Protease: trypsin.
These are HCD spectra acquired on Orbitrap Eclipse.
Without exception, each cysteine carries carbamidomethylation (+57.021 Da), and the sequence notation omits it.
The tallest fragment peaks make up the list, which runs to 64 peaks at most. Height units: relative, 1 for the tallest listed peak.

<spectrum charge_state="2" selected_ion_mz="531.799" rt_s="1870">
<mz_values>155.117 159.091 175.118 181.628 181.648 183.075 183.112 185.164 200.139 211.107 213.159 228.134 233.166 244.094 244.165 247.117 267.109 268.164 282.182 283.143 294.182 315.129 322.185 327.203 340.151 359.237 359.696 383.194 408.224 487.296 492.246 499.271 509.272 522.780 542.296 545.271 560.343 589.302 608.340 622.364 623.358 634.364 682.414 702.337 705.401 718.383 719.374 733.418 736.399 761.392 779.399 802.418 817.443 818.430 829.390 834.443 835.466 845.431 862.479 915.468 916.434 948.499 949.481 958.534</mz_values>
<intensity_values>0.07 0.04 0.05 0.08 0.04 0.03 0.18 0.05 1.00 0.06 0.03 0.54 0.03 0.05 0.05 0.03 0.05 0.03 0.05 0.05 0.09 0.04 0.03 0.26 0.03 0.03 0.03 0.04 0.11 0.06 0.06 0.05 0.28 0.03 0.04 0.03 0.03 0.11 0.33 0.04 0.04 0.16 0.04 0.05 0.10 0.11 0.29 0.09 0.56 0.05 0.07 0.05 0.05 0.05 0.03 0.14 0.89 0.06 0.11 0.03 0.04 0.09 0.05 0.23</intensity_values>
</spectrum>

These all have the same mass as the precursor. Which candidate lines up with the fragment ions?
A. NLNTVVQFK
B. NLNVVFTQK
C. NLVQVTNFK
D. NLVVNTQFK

Choice C, NLVQVTNFK. Matched fragment ions of the b and y series: 4 for A, 3 for B, 8 for C and 5 for D.

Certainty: confident
Marked peaks: 185.164 -> int. LV-CO, 200.139 -> a2+, 211.107 -> b2-NH3+, 213.159 -> int. LV, 228.134 -> b2+, 294.182 -> y2+, 327.203 -> b3+, 359.696 -> y6-H2O++, 408.224 -> y3+, 492.246 -> y4-NH3+, 509.272 -> y4+, 608.340 -> y5+, 718.383 -> y6-H2O+, 719.374 -> y6-NH3+, 736.399 -> y6+, 835.466 -> y7+